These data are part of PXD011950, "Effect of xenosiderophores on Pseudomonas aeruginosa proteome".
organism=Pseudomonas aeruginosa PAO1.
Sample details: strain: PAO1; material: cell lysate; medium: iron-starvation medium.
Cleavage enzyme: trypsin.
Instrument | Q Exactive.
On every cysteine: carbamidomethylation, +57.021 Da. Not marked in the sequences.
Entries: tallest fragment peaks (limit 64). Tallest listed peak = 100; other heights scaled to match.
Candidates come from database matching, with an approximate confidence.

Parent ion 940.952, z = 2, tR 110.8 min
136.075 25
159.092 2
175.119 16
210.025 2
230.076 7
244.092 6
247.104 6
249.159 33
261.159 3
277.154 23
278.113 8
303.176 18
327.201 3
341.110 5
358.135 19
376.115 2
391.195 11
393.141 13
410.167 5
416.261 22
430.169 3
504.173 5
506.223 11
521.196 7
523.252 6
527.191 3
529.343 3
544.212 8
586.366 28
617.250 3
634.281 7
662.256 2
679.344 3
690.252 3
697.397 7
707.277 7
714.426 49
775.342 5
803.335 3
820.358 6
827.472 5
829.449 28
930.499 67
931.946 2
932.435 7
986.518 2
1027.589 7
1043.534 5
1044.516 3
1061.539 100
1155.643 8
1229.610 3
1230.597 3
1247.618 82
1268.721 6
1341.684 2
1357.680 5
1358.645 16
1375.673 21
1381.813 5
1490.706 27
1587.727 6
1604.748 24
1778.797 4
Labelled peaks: y(1) at 175.119, y(2) at 303.176, y(3) at 416.261, y(4) at 529.343, y(5) at 586.366, y(6) at 714.426, y(7) at 829.449, y(8) at 930.499, y(9) at 1061.539, y(10) at 1247.618, y(11) at 1375.673, y(12) at 1490.706, y(13) at 1604.748, b(2) at 277.154, b(3) at 391.195, b(4) at 506.223, b(5) at 634.281, b(6) at 820.358, y(6)-NH3 at 697.397, y(9)-H2O at 1043.534, y(9)-NH3 at 1044.516, y(10)-H2O at 1229.610, y(10)-NH3 at 1230.597, y(11)-NH3 at 1358.645, y(11)-H2O(2+) at 679.344, y(13)-NH3 at 1587.727, b(5)-NH3 at 617.250, b(6)-NH3 at 803.335, a(2) at 249.159, precursor-H2O(2+) at 931.946, precursor-NH3(2+) at 932.435, int ND at 230.076, int DQ at 244.092, int YN at 278.113, int NDQ at 358.135, int YND at 393.141, int DQW at 430.169, int YNDQ at 521.196, int NDQW at 544.212, imm. Y at 136.075, imm. W at 159.092
Peptide matches:
  IYNDQWMTDQGLLQR - 0.99
Modified residues: none; Share of listed intensity explained: 88%; Bond coverage: 13 of 14; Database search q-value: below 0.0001; Species: Pseudomonas aeruginosa; Precursor neutral mass: 1879.889 Da; Stretches of unproven order: I1-Y2